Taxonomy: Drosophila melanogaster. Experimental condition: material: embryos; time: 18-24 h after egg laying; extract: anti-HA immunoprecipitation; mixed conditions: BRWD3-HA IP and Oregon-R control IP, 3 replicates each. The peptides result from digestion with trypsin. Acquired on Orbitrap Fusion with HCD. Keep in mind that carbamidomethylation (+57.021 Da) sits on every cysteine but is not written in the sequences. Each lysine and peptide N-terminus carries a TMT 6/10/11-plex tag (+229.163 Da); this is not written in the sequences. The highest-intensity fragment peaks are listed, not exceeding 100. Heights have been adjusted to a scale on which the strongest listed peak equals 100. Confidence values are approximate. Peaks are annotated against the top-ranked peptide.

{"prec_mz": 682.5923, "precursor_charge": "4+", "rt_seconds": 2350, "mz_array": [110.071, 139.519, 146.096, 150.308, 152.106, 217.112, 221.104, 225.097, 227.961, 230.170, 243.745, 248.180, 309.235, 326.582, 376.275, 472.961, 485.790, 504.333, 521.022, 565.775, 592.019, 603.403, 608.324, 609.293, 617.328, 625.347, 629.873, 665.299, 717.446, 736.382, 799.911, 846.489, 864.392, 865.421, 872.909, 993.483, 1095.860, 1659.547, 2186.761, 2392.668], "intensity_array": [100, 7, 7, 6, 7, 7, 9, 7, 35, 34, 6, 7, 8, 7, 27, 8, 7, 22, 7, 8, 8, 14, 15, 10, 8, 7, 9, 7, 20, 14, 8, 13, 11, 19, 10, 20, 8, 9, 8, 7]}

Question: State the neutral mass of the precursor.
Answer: The calculation (m/z − 1.00728) × 4 returns 2726.340 Da.

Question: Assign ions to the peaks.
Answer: y1 376.275; y2 504.333; y3 603.403; y4 717.446; y5 846.489; b3 608.324; b4 736.382; b5 865.421; b6 993.483; b7^2+ 565.775; b8^2+ 609.293; b13^2+ 872.909; b13-NH3^2+ 864.392; int(HS) 225.097; imm H 110.071; cleaved tag 230.170

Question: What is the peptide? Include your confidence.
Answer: QSYQEQHSANINDHENVQK
Est. probability: 99%
Could also be: none

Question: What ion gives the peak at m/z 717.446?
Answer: That's y4 at m/z 717.446, in other words the last 4 residues (NVQK), charge 1+.